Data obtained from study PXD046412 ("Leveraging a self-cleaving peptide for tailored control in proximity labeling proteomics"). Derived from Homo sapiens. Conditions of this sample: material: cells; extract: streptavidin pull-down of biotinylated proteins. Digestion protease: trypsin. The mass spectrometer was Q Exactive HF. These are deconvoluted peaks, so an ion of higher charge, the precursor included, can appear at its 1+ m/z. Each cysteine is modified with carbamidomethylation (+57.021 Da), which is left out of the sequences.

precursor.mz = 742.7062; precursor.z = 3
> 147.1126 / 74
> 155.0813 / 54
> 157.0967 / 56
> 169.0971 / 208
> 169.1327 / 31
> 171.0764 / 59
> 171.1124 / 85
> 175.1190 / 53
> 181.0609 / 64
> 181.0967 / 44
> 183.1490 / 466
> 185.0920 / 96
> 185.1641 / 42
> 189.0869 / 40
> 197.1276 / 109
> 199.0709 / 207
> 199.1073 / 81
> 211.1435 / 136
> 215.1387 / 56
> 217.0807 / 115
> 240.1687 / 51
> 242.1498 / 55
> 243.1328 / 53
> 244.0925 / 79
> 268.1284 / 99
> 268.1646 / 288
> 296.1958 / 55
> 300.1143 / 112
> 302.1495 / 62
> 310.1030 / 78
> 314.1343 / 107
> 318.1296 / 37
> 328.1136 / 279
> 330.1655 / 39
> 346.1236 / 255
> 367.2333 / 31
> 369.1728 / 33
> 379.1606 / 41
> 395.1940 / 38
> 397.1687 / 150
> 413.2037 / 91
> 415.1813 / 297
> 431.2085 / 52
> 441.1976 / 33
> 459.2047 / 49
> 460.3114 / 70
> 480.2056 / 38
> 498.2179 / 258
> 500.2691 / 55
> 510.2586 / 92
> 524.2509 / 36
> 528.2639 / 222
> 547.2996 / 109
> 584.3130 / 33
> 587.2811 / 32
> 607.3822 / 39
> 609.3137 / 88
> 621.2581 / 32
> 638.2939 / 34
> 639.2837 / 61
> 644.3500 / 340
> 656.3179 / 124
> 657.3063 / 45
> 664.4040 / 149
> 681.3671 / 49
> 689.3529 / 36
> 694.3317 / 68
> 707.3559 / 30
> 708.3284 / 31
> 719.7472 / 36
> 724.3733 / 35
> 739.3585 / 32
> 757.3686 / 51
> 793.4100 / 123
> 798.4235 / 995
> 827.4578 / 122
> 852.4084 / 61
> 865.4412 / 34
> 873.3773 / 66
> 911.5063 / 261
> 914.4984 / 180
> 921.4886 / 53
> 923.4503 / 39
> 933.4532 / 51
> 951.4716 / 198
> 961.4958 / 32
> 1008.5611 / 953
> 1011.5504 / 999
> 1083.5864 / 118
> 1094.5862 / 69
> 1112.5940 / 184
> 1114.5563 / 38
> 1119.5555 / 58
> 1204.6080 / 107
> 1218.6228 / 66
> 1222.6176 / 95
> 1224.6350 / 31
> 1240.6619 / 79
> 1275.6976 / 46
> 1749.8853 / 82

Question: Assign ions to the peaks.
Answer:
y1 +K: 147.1126
y4 +SLL: 460.3114
y5 +F: 607.3822
y6 +G: 664.4040
y7 +Y: 827.4578
y8 +S: 914.4984
y9 +P: 1011.5504
y10 +T: 1112.5940
y11 +Q: 1240.6619
b2 +ES: 217.0807
b3 +E: 346.1236
b4 +I: 459.2047
b6 +PT: 657.3063
b8 +SE: 873.3773
y10-H2O: 1094.5862
y16-H2O: 1749.8853
b2-H2O: 199.0709
b3-H2O: 328.1136
b4-H2O: 441.1976
a2: 189.0869
a3: 318.1296
int. SEI: 330.1655
int. PTSE: 415.1813
int. PTSEI: 528.2639

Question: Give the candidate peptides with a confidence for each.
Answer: {"ESEIPTSEIQTPSYGFSLLK": "90%"}

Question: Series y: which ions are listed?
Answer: y1, y4, y5, y6, y7, y8, y9, y10 and y11.

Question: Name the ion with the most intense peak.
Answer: Assignment for m/z 1011.5504: y9, i.e. the last 9 residues (PSYGFSLLK), charge 1+.